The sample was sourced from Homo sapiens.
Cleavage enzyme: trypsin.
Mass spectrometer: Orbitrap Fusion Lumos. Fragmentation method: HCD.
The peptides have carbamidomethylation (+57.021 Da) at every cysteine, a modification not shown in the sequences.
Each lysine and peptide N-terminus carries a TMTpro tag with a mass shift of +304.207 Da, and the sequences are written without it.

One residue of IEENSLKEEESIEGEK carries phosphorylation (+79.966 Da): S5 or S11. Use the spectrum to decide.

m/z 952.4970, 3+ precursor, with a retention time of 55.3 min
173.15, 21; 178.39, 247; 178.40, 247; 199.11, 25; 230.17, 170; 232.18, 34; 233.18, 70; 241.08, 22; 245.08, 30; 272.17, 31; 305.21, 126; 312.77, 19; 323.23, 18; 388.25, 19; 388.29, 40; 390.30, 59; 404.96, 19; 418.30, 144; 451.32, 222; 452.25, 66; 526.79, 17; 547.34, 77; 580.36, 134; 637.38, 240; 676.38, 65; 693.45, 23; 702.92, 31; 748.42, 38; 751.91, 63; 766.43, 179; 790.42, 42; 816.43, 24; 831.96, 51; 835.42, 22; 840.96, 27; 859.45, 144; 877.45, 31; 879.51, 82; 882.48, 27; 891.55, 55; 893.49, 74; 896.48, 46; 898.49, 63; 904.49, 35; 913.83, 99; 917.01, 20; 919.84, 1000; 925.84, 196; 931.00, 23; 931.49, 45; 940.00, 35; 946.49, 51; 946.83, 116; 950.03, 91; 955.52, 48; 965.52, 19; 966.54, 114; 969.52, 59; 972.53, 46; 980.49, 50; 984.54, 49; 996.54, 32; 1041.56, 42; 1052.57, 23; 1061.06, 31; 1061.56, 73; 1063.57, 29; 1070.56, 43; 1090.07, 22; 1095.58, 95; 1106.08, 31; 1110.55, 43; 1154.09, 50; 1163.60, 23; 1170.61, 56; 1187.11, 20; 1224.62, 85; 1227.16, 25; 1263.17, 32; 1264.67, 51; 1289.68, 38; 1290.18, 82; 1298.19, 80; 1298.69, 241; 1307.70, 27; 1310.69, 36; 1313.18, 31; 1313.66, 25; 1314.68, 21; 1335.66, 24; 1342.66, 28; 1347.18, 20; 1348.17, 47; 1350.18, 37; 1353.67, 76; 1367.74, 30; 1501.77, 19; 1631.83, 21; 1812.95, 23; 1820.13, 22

The site that agrees with y11++ at 950.03, y6 at 966.54 and y7 at 1095.58 is S5 and not S11. site: S5 | peptide: IEENS[Phospho]LKEEESIEGEK.

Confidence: very high
Peak annotations:
305.21  tag ion
390.30  a1
418.30  b1
451.32  y1
547.34  b2
580.36  y2
637.38  y3
676.38  b3
702.92  b7-H3PO4++
748.42  y4-H2O
751.91  b7++
766.43  y4
790.42  b4
816.43  b8++
831.96  b9-H3PO4++
859.45  b5-H3PO4
879.51  y5
893.49  y10++
896.48  b10-H3PO4++
919.84  prec-H3PO4+++
940.00  b11-H3PO4++
946.49  prec-H2O+++
946.83  prec-NH3+++
950.03  y11++
966.54  y6
972.53  b6-H3PO4
984.54  y12-H3PO4++
996.54  b12-H3PO4++
1041.56  y13-H3PO4++
1061.06  b13-H3PO4++
1061.56  b13-H3PO4++ isotope
1095.58  y7
1106.08  y14-H3PO4++
1154.09  b15-H3PO4++
1170.61  y15-H3PO4++
1224.62  y8
1335.66  y9-H2O
1353.67  y9